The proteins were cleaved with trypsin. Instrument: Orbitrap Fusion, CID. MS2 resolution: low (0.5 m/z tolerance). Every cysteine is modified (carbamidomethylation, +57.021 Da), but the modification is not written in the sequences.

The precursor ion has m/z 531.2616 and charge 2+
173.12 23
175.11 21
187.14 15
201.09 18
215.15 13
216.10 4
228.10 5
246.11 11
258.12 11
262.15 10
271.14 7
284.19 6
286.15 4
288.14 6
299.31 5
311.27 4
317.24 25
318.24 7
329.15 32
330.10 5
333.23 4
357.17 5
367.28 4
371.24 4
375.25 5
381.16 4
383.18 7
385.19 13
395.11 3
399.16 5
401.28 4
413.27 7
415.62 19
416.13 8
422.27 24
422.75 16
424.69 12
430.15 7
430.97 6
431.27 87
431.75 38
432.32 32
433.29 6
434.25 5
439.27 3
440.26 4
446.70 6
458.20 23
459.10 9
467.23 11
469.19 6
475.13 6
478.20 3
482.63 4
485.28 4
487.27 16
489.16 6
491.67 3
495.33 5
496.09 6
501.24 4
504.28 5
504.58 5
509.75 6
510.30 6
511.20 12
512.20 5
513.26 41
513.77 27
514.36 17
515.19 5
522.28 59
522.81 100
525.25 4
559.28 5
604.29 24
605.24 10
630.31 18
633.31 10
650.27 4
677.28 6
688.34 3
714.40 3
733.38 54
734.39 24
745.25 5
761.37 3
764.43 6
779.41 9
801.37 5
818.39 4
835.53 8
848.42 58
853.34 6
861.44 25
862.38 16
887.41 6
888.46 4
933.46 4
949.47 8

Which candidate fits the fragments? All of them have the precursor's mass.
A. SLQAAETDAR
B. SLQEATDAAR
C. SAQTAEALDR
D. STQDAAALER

B, which is SLQEATDAAR. Count of matched b and y ions: 10 for A, 16 for B, 4 for C and 8 for D.

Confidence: very high
Peak assignments: 173.12 a2 | 175.11 y1 | 201.09 b2 | 228.10 y2-H2O | 246.11 y2 | 317.24 y3 | 329.15 b3 | 430.15 a4 | 431.27 y8++ | 440.26 b4-H2O | 458.20 b4 | 459.10 b4 M+1 | 511.20 b5-H2O | 522.28 precursor-H2O++ | 604.29 y6 | 605.24 y6 M+1 | 630.31 b6 | 733.38 y7 | 734.39 y7 M+1 | 745.25 b7 | 861.44 y8 | 862.38 y8 M+1 | 887.41 b9 | 888.46 b9 M+1